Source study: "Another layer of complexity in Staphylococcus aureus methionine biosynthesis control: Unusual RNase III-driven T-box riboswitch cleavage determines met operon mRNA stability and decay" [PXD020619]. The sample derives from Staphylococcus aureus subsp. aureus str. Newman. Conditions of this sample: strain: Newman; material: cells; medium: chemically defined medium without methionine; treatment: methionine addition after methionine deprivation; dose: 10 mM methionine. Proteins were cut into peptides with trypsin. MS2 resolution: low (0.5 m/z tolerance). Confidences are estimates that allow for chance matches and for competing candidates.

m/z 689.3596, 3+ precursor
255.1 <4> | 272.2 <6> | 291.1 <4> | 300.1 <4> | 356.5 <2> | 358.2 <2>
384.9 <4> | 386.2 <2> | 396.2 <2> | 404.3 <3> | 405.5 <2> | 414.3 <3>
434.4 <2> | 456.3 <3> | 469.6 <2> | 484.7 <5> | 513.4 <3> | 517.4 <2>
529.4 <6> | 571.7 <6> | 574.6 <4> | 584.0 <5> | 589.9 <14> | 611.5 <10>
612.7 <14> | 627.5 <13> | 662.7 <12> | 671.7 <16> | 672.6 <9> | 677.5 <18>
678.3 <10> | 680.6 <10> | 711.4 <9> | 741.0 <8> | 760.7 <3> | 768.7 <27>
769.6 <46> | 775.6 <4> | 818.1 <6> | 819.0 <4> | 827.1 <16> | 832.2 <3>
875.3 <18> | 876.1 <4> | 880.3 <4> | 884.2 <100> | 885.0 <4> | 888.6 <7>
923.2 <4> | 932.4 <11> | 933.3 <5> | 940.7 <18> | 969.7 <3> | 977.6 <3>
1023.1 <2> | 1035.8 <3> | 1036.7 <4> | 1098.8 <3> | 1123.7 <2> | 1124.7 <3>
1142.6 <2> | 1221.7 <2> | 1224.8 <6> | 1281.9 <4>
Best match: no peptide assigned